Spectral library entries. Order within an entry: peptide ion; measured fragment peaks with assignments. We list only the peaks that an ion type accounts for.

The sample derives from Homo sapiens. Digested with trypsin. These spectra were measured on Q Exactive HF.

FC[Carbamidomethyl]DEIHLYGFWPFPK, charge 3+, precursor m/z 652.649
136.077 210 immonium Y
147.114 192 y1
159.093 466 immonium W
226.157 256 y2-H2O
244.167 999 y2
488.290 324 y4
552.177 91 b4
878.459 110 y7
1041.524 181 y8
1135.491 122 b9
1154.607 105 y9
Reliability: very high

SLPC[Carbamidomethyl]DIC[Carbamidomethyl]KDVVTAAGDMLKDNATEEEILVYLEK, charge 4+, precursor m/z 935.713
258.091 132 PC[Carbamidomethyl] internal
258.145 276 y2-H2O
259.094 166 EE internal
276.156 311 y2
315.130 99 AAGD internal
373.119 535 PC[Carbamidomethyl]D internal
376.224 246 LVY internal
389.241 573 y3
416.178 136 NATE internal
458.208 163 b4
486.203 382 LPC[Carbamidomethyl]D internal
545.238 195 b9^2
552.304 999 y4
585.770 175 b10-H2O^2
594.771 131 b10^2
646.233 257 PC[Carbamidomethyl]DIC[Carbamidomethyl] internal
651.371 519 y5
686.325 110 b6
764.459 539 y6
774.326 106 PC[Carbamidomethyl]DIC[Carbamidomethyl]K internal
877.538 347 y7
1006.576 236 y8
1089.475 395 b9
1135.621 228 y9
1141.063 199 y20^2
1188.542 469 b10
1227.103 148 y22^2
1264.660 144 y10
1265.671 153 y10+i
1287.599 137 b11
1365.720 246 y11
1388.627 119 b12
1665.818 183 y14
Reliability: very high

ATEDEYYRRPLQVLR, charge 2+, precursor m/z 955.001
136.076 43 immonium Y
158.093 26 y1-NH3
175.119 234 y1
673.890 26 y10-NH3^2
682.402 77 y10^2
725.469 143 y6
738.412 156 y11-NH3^2
746.924 259 y11^2
795.926 62 y12-NH3^2
804.440 52 y12^2
811.407 30 b13^2
867.944 80 b14^2
881.573 38 y7
945.996 327 p-H2O^2
946.491 999 p-NH3^2
1028.432 36 b8
1184.535 26 b9
Reliability: very high

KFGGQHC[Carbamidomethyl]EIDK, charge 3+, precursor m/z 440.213
101.072 34 immonium Q
102.055 40 immonium E
110.072 554 immonium H
115.051 73 GG internal
120.081 564 immonium F
129.103 999 y1-H2O
130.087 415 y1-NH3
133.043 30 immonium C(cam)
147.113 244 y1
158.093 34 b3-H2O^2
205.098 58 FG internal
244.128 28 y2-H2O
245.113 29 y2-NH3
258.159 26 b2-H2O
262.085 24 C[Carbamidomethyl]E-CO internal
262.140 247 y2
290.081 76 C[Carbamidomethyl]E internal
298.097 37 HC[Carbamidomethyl] internal
375.223 56 y3
380.168 38 GGQH internal
401.181 34 y6^2
409.128 30 HC[Carbamidomethyl]E-H2O internal
427.139 41 HC[Carbamidomethyl]E internal
472.705 24 b8^2
493.722 32 y8^2
504.268 39 y4
522.232 69 y9^2
595.764 51 y10^2
655.332 24 b6
664.296 73 y5
801.354 51 y6
Reliability: very high